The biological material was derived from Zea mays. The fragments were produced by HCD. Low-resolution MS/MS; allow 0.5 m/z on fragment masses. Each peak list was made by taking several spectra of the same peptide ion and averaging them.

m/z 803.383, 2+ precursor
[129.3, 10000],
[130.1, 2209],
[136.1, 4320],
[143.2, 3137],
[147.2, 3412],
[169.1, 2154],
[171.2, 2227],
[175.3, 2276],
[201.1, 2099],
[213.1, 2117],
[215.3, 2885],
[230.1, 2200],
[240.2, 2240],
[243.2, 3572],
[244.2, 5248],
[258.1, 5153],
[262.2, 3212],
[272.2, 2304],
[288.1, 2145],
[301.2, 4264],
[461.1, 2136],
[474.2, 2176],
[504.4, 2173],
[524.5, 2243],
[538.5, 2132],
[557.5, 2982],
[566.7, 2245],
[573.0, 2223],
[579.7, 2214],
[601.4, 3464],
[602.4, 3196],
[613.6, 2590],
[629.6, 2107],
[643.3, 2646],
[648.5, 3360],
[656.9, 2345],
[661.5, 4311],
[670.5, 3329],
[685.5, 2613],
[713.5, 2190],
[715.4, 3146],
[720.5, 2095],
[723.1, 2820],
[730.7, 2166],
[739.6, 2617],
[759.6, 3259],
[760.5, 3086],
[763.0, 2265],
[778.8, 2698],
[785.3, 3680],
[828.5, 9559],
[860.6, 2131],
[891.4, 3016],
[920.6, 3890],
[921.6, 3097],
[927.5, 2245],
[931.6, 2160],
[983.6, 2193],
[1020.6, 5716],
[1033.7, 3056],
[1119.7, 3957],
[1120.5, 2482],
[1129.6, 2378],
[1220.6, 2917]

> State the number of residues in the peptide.
14 residues.

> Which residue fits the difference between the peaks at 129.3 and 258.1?
The two peaks differ by 128.8; this matches glutamate (E), residue mass 129.0.

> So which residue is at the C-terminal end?
Residue: lysine (K).

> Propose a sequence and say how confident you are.
  GAEQTVEMVHYVDK [very high]

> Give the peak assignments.
147.2 y1 | 262.2 y2 | 524.5 y4 | 661.5 y5 | 891.4 y7 | 1020.6 y8 | 1119.7 y9 | 1220.6 y10 | 739.6 y12++ | 129.3 b2 | 258.1 b3 | 715.4 b7 | 643.3 y5-H2O | 240.2 b3-H2O | 828.5 b8-H2O | 927.5 b9-H2O | 230.1 a3 | 730.7 b13++ or y12-H2O++ | 136.1 immonium Y

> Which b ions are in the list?
b2, b3 and b7.

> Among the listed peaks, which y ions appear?
y1, y2, y4, y5, y7, y8, y9, y10 and y12.